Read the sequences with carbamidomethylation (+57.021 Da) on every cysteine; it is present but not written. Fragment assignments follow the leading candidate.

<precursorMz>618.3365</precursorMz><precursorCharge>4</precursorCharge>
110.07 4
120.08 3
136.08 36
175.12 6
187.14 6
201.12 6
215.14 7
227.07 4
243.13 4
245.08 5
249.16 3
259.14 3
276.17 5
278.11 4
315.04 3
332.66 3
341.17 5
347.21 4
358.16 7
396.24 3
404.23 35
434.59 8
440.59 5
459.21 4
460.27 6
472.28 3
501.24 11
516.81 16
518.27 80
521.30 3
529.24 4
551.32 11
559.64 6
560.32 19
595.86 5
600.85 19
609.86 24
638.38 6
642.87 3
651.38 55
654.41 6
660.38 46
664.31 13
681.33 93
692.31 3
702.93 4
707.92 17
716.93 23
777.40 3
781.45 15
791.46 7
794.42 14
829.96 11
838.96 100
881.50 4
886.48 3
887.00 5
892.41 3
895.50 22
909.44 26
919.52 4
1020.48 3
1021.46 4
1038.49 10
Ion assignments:
y1 +R 175.12
y2 +T 276.17
y3 +A 347.21
y4 +G 404.23
y5 +N 518.27
y6 +Y 681.33
y6 2+ 341.17
y7 +L 794.42
y8 +D 909.44
y9 +E 1038.49
b6 654.41
b7 +H 791.46
b7 2+ 396.24
b8 +Q 919.52
b8 2+ 460.27
b9 2+ +L 516.81
b10 2+ +S 560.32
b11 2+ +V 609.86
b12 2+ +T 660.38
b12 3+ 440.59
b13 2+ +L 716.93
b14 2+ +E 781.45
b14 3+ 521.30
b15 2+ +D 838.96
b15 3+ 559.64
b16 2+ +L 895.50
y2-NH3 259.14
y5-NH3 501.24
y6-NH3 664.31
y6-NH3 2+ 332.66
y7-NH3 777.40
y9-H2O 1020.48
y9-NH3 1021.46
b10-H2O 2+ 551.32
b11-H2O 2+ 600.85
b12-H2O 2+ 651.38
b13-H2O 2+ 707.92
b15-H2O 2+ 829.96
b16-NH3 2+ 887.00
internal TL-CO 187.14
internal LS 201.12
internal TL 215.14
internal ED-H2O 227.07
internal LE 243.13
internal ED 245.08
internal YN 278.11
internal LED 358.16
internal TLED 459.21
imm. H 110.07
imm. Y 136.08
ID: RGKNVVHQLSVTLEDLYNGATR (99%)
Modified residues: none
Chemical formula: C106H176N34O34
Explained intensity: 94%
Backbone bonds with an ion: 16 of 21
Species: Homo sapiens
Neutral mass: 2469.317 Da

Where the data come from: Sampled organism(s): Homo sapiens. Digested with trypsin. Ion dissociation was performed by HCD.